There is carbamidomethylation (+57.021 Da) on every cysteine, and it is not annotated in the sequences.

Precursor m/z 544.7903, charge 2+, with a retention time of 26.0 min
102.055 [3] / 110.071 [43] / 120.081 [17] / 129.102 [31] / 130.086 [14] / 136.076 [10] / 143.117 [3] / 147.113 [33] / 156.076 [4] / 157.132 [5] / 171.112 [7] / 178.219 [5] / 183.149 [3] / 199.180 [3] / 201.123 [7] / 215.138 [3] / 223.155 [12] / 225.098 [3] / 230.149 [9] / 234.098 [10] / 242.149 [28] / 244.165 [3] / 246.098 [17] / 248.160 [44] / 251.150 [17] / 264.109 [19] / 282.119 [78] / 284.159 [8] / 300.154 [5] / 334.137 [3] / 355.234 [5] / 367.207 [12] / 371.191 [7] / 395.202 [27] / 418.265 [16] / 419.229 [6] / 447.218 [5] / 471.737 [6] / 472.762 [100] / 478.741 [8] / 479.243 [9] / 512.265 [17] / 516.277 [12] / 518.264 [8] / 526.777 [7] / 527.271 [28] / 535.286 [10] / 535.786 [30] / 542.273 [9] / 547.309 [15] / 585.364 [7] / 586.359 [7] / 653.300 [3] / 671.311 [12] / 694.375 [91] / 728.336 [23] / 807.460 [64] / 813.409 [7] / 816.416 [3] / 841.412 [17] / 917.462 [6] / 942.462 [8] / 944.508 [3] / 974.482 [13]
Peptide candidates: {"GSHIFEGITK": 0.99}
Chemical formula: C49H77N13O15
Calculated mass: 1087.5662 Da
Error: -0.1 ppm
Share of listed intensity explained: 76%
Bond coverage: 9 of 9
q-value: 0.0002
Fragment annotation:
y1 147.113
y2 248.160
y4 418.265
y5 547.309
y6 694.375
y7 807.460
y8 944.508
y8++ 472.762
y9++ 516.277
b3 282.119
b4 395.202
b5 542.273
b6 671.311
b7 728.336
b8 841.412
b9 942.462
b9++ 471.737
y1-H2O 129.102
y1-NH3 130.086
y2-H2O 230.149
b3-H2O 264.109
b6-H2O 653.300
a4 367.207
precursor-H2O++ 535.786
int(GI-CO) 143.117
int(GI) 171.112
int(IT) 215.138
int(HI-CO) 223.155
int(SH) 225.098
int(HI) 251.150
int(EGI) 300.154
int(FEG) 334.137
int(IFEG) 447.218
immonium E 102.055
immonium H 110.071
immonium F 120.081

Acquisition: The sample: run type: standard; material: synthetic tryptic peptide pool. Tandem mass spectra were obtained on Orbitrap Fusion ETD by means of HCD fragmentation. Origin: chemical peptide synthesis.